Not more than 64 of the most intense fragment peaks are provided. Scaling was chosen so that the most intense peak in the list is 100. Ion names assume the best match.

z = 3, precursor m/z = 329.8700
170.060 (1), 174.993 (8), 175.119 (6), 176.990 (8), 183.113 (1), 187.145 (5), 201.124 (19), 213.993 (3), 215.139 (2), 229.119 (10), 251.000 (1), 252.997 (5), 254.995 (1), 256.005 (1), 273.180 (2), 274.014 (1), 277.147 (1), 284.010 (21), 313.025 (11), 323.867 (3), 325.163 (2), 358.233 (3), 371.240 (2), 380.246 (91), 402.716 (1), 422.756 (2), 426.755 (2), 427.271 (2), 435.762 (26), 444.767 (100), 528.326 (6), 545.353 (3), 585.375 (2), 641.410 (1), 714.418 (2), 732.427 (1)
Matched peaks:
* 175.119 = y1
* 545.353 = y4
* 273.180 = y4(2+)
* 380.246 = y6(2+)
* 444.767 = y7(2+)
* 229.119 = b2
* 528.326 = y4-17
* 641.410 = y5-17
* 371.240 = y6-18(2+)
* 435.762 = y7-18(2+)
* 201.124 = a2
* 323.867 = precursor-18(3+)
* 187.145 = TL-28 internal
* 215.139 = TL internal
Sequence: VETLTIRR
Est. probability: 0.98
Modified residues: none
Monoisotopic mass: 986.5873 Da
Error: +0.9 ppm
Bond coverage: 4 of 7
Protein match: Toll-like receptor 2 (TLR2, O60603)
Residues: 309-316
Measured neutral mass: 986.588 Da
Residues the ladder does not order: T3-L4, T5-R7

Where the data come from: Sampled organism(s): Homo sapiens. The digest was prepared with trypsin. The spectra were recorded with HCD fragmentation.